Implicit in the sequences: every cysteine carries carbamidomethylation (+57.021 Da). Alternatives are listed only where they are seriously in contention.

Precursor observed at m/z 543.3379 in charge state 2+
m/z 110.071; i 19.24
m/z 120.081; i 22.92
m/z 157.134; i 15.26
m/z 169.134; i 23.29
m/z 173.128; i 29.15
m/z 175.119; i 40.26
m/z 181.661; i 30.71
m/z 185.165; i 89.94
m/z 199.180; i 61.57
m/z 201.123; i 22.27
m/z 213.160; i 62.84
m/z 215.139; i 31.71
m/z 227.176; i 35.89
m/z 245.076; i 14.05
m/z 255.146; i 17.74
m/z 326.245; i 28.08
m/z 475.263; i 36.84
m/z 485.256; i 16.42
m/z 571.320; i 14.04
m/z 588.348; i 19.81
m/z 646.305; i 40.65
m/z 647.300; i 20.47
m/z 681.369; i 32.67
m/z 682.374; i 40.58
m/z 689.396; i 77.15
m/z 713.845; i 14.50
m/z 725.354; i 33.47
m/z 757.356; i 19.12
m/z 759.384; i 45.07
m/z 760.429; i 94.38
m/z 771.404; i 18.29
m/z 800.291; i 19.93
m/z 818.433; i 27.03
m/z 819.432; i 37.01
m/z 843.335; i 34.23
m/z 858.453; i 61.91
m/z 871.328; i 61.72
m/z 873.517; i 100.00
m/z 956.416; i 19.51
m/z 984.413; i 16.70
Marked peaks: 175.119 [y1 +R] | 475.263 [y5] | 588.348 [y6 +L] | 689.396 [y7 +T] | 760.429 [y8 +A] | 873.517 [y9 +L] | 213.160 [b2 +VL] | 326.245 [b3 +L] | 571.320 [y6-NH3] | 185.165 [a2]
Best hit: VLLATLTAGAR
Confidence in the match: 0.99
Could also be: none
Elemental formula: C48H88N14O14
Calculated monoisotopic mass: 1084.6604 Da
Mass error: +0.7 ppm
Intensity explained: 39%
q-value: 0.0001
Measured neutral mass: 1084.661 Da

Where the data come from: Species sampled: Mycobacterium tuberculosis H37Rv. Digested with trypsin. MS used: Orbitrap Eclipse.